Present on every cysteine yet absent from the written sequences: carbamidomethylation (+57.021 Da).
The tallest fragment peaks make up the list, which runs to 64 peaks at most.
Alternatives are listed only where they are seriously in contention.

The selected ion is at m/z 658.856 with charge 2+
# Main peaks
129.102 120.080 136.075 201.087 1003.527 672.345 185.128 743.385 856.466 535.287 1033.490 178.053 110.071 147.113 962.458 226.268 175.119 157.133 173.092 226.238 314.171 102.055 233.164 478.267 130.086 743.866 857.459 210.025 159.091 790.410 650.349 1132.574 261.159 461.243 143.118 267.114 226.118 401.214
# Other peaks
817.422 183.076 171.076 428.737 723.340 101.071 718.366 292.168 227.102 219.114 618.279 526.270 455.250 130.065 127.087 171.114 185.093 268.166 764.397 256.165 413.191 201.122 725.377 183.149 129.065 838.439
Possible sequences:
- EAIFLAHGPSFK 99%
Modified residues: none; Elemental formula: C63H93N15O16; Theoretical neutral mass: 1315.6925 Da; Explained intensity: 56%; Organism: Homo sapiens; Order not shown by the fragments: E1-A2, P9-F11
Peak labels: 129.102 is y1-H2O+ | 120.080 is imm F | 201.087 is b2+ | 1003.527 is y9+ | 672.345 is y6+ | 185.128 is internal-AI | 743.385 is y7+ | 856.466 is y8+ | 535.287 is y5+ | 110.071 is imm H | 147.113 is y1+ | 157.133 is internal-AI-CO | 173.092 is a2+ | 314.171 is b3+ | 102.055 is a1+ | 233.164 is internal-IF-CO | 478.267 is y4+ | 130.086 is y1-NH3+ | 261.159 is internal-IF | 461.243 is b4+ | 183.076 is b2-H2O+ | 428.737 is y8++ | 185.093 is internal-PS | 725.377 is y7-H2O+

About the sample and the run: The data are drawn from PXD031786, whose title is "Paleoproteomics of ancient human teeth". Sample: Homo sapiens. Proteins were digested with trypsin. Run on Orbitrap Exploris 480.